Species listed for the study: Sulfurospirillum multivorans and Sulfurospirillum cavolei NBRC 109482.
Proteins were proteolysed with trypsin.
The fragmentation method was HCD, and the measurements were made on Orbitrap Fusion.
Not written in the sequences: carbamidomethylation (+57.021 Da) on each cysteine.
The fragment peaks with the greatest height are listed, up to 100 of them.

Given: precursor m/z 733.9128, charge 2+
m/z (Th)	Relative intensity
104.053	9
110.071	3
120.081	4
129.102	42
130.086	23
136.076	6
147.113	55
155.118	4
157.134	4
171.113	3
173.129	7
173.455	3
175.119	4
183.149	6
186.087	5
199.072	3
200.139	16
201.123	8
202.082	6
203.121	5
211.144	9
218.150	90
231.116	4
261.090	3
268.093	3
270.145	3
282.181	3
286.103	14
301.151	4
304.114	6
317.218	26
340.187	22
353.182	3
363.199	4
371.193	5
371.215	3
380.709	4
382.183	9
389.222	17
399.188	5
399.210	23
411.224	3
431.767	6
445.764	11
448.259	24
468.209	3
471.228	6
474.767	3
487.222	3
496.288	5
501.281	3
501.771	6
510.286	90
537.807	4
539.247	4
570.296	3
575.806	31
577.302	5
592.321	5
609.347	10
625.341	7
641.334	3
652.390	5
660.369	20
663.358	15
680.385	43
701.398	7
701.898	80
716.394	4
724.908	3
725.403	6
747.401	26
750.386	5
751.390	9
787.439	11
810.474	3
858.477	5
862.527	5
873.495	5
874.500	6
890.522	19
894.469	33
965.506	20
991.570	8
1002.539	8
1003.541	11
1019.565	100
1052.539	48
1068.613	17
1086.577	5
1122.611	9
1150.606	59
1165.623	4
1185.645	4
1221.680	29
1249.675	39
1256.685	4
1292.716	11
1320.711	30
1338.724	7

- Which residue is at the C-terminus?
  It is lysine (K).

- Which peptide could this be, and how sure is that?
  ANGRPIAPLEMVAK
Est. probability: 99%

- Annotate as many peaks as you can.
  - 147.113: y(1)
- 218.150: y(2)
- 317.218: y(3)
- 448.259: y(4)
- 577.302: y(5)
- 787.439: y(7)
- 858.477: y(8)
- 1068.613: y(10)
- 186.087: b(2)
- 399.210: b(4)
- 609.347: b(6)
- 680.385: b(7)
- 389.222: b(8)++
- 890.522: b(9)
- 445.764: b(9)++
- 1019.565: b(10)
- 510.286: b(10)++
- 1150.606: b(11)
- 575.806: b(11)++
- 1249.675: b(12)
- 625.341: b(12)++
- 1320.711: b(13)
- 129.102: y(1)-H2O
- 130.086: y(1)-NH3
- 200.139: y(2)-H2O
- 201.123: y(2)-NH3
- 382.183: b(4)-NH3
- 592.321: b(6)-NH3
- 663.358: b(7)-NH3
- 380.709: b(8)-NH3++
- 873.495: b(9)-NH3
- 1002.539: b(10)-NH3
- 501.281: b(10)-H2O++
- 501.771: b(10)-NH3++
- 371.215: a(4)
- 652.390: a(7)
- 862.527: a(9)
- 991.570: a(10)
- 1122.611: a(11)
- 1221.680: a(12)
- 1292.716: a(13)
- 724.908: prec-H2O++
- 725.403: prec-NH3++
- 171.113: int. VA
- 183.149: int. PI-CO
- 203.121: int. MV-CO
- 211.144: int. PI
- 231.116: int. MV
- 261.090: int. EM
- 282.181: int. PIA
- 340.187: int. PLE
- 411.224: int. APLE
- 471.228: int. PLEM
- 570.296: int. PLEMV
- 641.334: int. PLEMVA
- 104.053: immonium M
- 874.500: b(9)-NH3 13C

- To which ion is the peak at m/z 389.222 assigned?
  That's b(8)++ at m/z 389.222, in other words the first 8 residues (ANGRPIAP), charge 2+.

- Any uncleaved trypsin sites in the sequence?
  Zero.

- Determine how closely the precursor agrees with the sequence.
  The error is +2.4 ppm, given a calculated m/z of 733.9110.